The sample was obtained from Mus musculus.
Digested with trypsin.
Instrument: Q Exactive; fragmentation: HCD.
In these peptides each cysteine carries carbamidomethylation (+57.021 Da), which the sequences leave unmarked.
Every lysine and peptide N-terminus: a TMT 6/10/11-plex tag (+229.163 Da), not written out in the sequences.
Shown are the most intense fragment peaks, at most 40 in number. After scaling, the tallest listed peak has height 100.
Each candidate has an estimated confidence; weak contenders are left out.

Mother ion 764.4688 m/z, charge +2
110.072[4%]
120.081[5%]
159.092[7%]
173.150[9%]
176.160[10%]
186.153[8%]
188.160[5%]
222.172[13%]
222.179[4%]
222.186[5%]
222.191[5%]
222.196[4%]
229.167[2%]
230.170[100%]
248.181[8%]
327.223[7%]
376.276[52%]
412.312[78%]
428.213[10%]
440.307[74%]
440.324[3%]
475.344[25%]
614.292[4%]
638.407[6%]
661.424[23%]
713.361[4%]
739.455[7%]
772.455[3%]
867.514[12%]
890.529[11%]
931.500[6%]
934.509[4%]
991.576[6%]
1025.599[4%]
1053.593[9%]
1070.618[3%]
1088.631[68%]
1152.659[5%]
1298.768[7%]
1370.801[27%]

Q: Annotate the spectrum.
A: 376.276: y1; 475.344: y2; 661.424: y3; 890.529: y5; 991.576: y6; 1088.631: y7; 327.223: b1; 440.307: b2; 638.407: b4; 739.455: b5; 867.514: b6; 1053.593: b7; 1152.659: b8; 772.455: y4-NH3; 1070.618: y7-H2O; 412.312: a2; 1025.599: a7; 428.213: int. PTTQ; 614.292: int. PTTQW; 713.361: int. PTTQWV; 159.092: W immonium; 230.170: cleaved tag

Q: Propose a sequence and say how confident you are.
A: PIPTTQWVK [secure]

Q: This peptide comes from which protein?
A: Titin (Ttn, A2ASS6), residues 24360 to 24368.

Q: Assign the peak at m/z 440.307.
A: Assignment for m/z 440.307: b2, i.e. the first 2 residues (PI), charge 1+.

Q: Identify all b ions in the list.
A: b1, b2, b4, b5, b6, b7 and b8.

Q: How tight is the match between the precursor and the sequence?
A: Calculated m/z 764.4686 implies an error of +0.3 ppm.